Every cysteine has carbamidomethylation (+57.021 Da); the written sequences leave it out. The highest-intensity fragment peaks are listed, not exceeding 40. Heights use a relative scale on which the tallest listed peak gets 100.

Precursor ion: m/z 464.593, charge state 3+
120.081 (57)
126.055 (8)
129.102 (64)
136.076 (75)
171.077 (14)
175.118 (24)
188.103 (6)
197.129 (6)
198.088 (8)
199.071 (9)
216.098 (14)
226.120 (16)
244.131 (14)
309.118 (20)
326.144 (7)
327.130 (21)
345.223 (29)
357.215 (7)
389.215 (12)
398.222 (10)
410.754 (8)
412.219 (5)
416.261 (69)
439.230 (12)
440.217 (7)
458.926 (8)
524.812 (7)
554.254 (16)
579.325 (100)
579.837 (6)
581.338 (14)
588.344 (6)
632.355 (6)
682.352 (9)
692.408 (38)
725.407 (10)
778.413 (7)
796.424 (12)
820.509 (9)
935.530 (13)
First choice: QSQIDKLYAGLR
Conf.: 0.99
Theoretical neutral mass: 1390.7569 Da; Intensity explained: 68%
What each peak is: 175.118 (y1); 345.223 (y3); 416.261 (y4); 579.325 (y5); 692.408 (y6); 820.509 (y7); 410.754 (y7²⁺); 935.530 (y8); 524.812 (y9²⁺); 632.355 (y11²⁺); 216.098 (b2); 579.837 (y10-H2O²⁺); 198.088 (b2-H2O); 199.071 (b2-NH3); 326.144 (b3-H2O); 327.130 (b3-NH3); 439.230 (b4-H2O); 440.217 (b4-NH3); 554.254 (b5-H2O); 682.352 (b6-H2O); 796.424 (b7-NH3); 398.222 (b7-H2O²⁺); 188.103 (a2); 244.131 (int DK); 357.215 (int IDK); 136.076 (Imm-Y)

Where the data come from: The digestion used trypsin. For these measurements the instrument was Q Exactive HF.